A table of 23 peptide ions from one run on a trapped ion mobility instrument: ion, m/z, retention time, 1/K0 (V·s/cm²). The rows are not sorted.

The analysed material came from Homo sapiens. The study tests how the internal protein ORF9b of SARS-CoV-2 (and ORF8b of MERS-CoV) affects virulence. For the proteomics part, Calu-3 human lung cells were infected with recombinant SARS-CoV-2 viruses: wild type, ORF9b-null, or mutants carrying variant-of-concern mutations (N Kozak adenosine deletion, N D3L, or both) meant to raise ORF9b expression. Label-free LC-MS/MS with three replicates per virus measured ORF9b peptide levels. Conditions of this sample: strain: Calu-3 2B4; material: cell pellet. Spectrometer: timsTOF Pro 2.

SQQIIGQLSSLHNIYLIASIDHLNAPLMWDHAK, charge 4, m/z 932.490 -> 1/K0 1.078, RT 51.7 min
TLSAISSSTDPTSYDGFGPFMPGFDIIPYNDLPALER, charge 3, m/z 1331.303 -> 1/K0 1.168, RT 57.9 min
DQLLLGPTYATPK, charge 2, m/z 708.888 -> 1/K0 1.020, RT 38.3 min
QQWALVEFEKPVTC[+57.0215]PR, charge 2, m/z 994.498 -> 1/K0 1.218, RT 39.7 min
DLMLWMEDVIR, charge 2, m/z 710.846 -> 1/K0 0.958, RT 55.5 min
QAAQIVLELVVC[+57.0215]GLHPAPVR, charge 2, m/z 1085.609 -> 1/K0 1.339, RT 52.2 min
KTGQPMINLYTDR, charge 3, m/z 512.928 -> 1/K0 0.747, RT 27.0 min
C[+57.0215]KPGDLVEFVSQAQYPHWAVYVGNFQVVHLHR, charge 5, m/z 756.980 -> 1/K0 1.003, RT 48.5 min
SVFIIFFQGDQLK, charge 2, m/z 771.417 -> 1/K0 1.059, RT 51.7 min
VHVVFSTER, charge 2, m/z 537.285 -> 1/K0 0.867, RT 18.5 min
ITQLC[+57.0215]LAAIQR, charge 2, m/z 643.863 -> 1/K0 0.936, RT 36.0 min
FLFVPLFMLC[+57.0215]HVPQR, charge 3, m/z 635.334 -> 1/K0 0.924, RT 53.5 min
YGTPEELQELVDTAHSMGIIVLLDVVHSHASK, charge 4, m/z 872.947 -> 1/K0 1.079, RT 56.5 min
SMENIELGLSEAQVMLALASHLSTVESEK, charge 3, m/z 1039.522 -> 1/K0 1.193, RT 56.9 min
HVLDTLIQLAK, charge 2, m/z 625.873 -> 1/K0 0.981, RT 42.4 min
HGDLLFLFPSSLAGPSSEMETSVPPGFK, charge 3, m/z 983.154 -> 1/K0 1.185, RT 52.4 min
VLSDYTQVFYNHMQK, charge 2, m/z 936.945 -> 1/K0 1.178, RT 38.3 min
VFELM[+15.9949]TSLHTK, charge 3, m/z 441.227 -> 1/K0 0.771, RT 28.1 min
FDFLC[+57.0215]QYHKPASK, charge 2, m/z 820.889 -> 1/K0 1.043, RT 26.2 min
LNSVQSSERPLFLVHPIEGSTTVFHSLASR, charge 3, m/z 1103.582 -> 1/K0 1.152, RT 42.2 min
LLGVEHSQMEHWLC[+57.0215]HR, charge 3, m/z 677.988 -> 1/K0 0.918, RT 32.4 min
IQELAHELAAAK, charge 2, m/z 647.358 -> 1/K0 0.963, RT 24.1 min
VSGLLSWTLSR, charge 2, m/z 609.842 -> 1/K0 0.921, RT 44.2 min